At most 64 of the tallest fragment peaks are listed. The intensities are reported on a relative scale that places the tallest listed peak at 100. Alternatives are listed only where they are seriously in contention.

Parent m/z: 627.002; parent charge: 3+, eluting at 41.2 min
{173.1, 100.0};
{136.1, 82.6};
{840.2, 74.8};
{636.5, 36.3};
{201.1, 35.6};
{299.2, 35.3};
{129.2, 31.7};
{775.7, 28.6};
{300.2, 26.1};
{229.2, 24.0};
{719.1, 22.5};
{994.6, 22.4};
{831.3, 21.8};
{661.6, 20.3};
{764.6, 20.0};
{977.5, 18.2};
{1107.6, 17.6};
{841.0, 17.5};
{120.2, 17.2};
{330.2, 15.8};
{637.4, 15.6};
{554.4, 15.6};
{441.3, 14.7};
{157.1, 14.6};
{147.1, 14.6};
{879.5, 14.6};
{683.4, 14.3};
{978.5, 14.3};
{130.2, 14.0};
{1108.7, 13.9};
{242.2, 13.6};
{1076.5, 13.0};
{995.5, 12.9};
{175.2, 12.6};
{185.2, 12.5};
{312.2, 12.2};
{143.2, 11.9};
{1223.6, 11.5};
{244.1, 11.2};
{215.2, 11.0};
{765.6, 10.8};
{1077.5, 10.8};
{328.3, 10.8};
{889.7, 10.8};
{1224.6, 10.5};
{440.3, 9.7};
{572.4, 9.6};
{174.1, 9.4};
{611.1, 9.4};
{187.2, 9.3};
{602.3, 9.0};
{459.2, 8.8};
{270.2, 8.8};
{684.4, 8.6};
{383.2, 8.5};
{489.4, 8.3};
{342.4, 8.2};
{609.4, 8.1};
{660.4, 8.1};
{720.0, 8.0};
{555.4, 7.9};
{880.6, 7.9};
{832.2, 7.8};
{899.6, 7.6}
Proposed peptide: TVELDTLLDDKPVQHR - very strong, 99%
Modified residues: none
Formula: C81H135N23O28
Calculated mass: 1877.9847 Da
Matched intensity: 50%
Cleavages seen: 15 of 15
Precursor neutral mass: 1877.984 Da
Residues whose order the peaks leave open: none
Peak assignments:
a2: 173.1
y1: 175.2
b2: 201.1
y4²⁺: 270.2
y2: 312.2
b3: 330.2
y3: 440.3
y9²⁺: 554.4
y10²⁺: 611.1
y5: 636.5
y5 iso1: 637.4
y11²⁺: 661.6
y12²⁺: 719.1
y6: 764.6
y6 iso1: 765.6
y13²⁺ or b14-H2O²⁺: 775.7
y14²⁺: 840.2
y7: 879.5
y15²⁺: 889.7
y8-NH3: 977.5
y8-NH3 iso1: 978.5
y8: 994.6
y8 iso1: 995.5
y9: 1107.6
y9 iso1: 1108.7

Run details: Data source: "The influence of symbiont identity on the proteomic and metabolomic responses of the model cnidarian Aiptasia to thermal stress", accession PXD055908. This sample is of Exaiptasia diaphana origin. Conditions of this sample: material: host tissue fraction (symbionts removed). Digest: trypsin. Instrument: Orbitrap Fusion Lumos; fragmentation: HCD. Fragment tolerance: 0.5 m/z.